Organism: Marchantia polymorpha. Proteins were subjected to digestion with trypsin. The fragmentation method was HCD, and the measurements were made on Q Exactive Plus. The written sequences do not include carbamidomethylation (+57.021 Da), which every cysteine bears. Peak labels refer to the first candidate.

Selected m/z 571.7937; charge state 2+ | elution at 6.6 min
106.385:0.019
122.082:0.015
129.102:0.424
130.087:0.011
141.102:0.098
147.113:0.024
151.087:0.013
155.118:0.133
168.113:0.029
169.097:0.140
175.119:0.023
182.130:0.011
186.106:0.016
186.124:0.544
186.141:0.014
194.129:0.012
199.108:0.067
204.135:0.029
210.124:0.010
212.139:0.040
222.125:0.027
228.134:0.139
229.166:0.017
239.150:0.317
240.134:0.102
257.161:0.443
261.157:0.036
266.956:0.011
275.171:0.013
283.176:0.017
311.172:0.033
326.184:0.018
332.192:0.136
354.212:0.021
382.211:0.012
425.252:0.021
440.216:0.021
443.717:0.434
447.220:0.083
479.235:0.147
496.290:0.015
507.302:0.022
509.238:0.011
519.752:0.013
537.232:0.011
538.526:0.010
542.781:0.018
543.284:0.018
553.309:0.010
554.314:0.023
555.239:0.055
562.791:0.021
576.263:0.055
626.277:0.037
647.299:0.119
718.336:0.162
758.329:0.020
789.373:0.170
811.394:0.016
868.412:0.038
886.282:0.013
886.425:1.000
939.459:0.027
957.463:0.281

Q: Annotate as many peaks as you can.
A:
147.113 → y1
204.135 → y2
261.157 → y3
332.192 → y4
447.220 → y5
576.263 → y6
647.299 → y7
718.336 → y8
789.373 → y9
886.425 → y10
443.717 → y10^2
957.463 → y11
479.235 → y11^2
543.284 → y12^2
186.124 → b2
257.161 → b3
354.212 → b4
425.252 → b5
496.290 → b6
811.394 → b9
939.459 → b11
129.102 → y1-18
130.087 → y1-17
868.412 → y10-18
168.113 → b2-18
169.097 → b2-17
239.150 → b3-18
240.134 → b3-17
229.166 → a3
562.791 → p-18^2
311.172 → int APAA
440.216 → int PAAAE
555.239 → int PAAAED

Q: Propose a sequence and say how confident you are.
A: GKAPAAAEDAGGK, 0.99